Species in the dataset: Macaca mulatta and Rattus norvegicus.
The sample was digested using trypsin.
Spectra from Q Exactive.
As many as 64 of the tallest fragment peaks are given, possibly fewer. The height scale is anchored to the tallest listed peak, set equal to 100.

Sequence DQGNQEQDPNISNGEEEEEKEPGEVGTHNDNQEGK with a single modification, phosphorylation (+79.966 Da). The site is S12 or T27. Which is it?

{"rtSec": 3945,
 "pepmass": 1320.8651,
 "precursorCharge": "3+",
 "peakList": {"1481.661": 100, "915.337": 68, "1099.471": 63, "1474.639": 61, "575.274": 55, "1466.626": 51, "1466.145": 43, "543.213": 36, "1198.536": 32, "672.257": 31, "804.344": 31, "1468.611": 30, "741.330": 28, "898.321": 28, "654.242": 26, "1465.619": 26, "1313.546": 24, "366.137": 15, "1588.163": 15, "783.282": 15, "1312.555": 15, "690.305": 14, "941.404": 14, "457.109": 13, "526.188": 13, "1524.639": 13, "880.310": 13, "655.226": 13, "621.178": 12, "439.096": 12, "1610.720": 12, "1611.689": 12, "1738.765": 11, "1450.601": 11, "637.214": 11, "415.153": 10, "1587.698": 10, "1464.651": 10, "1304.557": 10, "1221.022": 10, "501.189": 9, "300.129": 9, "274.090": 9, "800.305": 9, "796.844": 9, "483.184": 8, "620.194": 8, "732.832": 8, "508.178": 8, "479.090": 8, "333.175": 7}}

The signal assigned to y10 at 1099.471, y11 at 1198.536 and y14 at 1481.661 is compatible with S12 and not with T27. Position of the modification: S12. Written out: DQGNQEQDPNIS[+79.9663]NGEEEEEKEPGEVGTHNDNQEGK.

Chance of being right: 0.99
Annotated peaks: 333.175 is y3 | 575.274 is y5 | 690.305 is y6 | 804.344 is y7 | 941.404 is y8 | 1099.471 is y10 | 1198.536 is y11 | 1481.661 is y14 | 741.330 is y14²⁺ | 1738.765 is y16 | 1221.022 is y22²⁺ | 415.153 is b4 | 543.213 is b5 | 672.257 is b6 | 800.305 is b7 | 915.337 is b8 | 796.844 is y15-H2O²⁺ | 1312.555 is y24-H3PO4²⁺ | 1474.639 is y27-H3PO4²⁺ | 526.188 is b5-NH3 | 654.242 is b6-H2O | 655.226 is b6-NH3 | 783.282 is b7-NH3 | 898.321 is b8-NH3 | 300.129 is int(QGN) | 501.189 is int(QEQD)